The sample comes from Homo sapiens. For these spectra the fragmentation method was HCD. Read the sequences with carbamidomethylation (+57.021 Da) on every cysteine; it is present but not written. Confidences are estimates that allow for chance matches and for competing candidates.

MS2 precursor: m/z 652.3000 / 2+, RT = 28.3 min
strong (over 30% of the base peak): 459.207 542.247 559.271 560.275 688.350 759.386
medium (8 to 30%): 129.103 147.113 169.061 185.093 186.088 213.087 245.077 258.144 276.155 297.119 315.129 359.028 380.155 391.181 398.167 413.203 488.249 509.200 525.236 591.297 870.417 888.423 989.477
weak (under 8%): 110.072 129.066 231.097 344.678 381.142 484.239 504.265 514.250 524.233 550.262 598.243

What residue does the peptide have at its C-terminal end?
Lysine, K.

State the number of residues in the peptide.
Number of residues: 12.

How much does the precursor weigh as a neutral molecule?
Taking the proton mass 1.00728 off the m/z and then multiplying by 2 gives 1302.585 Da.

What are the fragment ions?
y1 +K = 147.113 | y2 +E = 276.155 | y3 +D = 391.181 | y4 +I = 504.265 | y5 +S = 591.297 | y6 +P = 688.350 | y6++ = 344.678 | y7 +A = 759.386 | y8 +E = 888.423 | y9 +T = 989.477 | y10++ +Q = 559.271 | b3 +EGQ = 315.129 | y1-H2O = 129.103 | y2-H2O = 258.144 | y8-H2O = 870.417 | y10-H2O++ = 550.262 | b2-H2O = 169.061 | b3-H2O = 297.119 | b4-H2O = 398.167 | b6-H2O = 598.243 | PS internal = 185.093 | GQ internal = 186.088 | TE-H2O internal = 213.087 | TE internal = 231.097 | DE internal = 245.077 | PSID internal = 413.203 | PSIDE internal = 542.247

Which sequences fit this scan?
EGQTEAPSIDEK, probability 90%